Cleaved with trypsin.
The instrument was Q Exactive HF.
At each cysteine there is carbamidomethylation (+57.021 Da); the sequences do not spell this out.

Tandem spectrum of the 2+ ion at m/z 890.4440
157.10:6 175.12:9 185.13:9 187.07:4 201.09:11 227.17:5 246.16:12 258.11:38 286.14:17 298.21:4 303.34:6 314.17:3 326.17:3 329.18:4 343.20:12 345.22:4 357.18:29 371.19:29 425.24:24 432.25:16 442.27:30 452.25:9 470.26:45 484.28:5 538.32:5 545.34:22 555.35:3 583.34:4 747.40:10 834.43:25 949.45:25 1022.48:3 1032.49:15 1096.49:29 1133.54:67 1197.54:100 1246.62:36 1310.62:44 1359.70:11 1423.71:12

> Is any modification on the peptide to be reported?
Yes, specifically oxidation on M8.

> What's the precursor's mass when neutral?
Subtract 1.00728 from the m/z and multiply the result by 2: 1778.873 Da.

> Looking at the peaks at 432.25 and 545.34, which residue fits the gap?
Spacing 113.09 -> leucine or isoleucine (L/I), residue mass 113.08.

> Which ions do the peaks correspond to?
y11 1197.54; y11-CH4SO 1133.54; b5 470.26; y12 1310.62; internal-GEA 258.11; y12-CH4SO 1246.62; a5 442.27; y10 1096.49; internal-GEAL 371.19; b4 357.18; y8 834.43; y9 949.45; y5 545.34; b3 286.14; y4 432.25; y10-CH4SO 1032.49; y13 1423.71; y2 246.16; internal-EA 201.09; y7 747.40; internal-AL 185.13; y1 175.12; b5-H2O 452.25; b2 157.10; internal-LI 227.17; a4 329.18; internal-ALI 298.21; b6 583.34; internal-GE 187.07; y3 345.22; a6 555.35; internal-EAL 314.17

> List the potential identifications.
VGEALITM[+15.9949]DSSDISVAR
Probability correct: 99%

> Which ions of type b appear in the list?
b2, b3, b4, b5 and b6.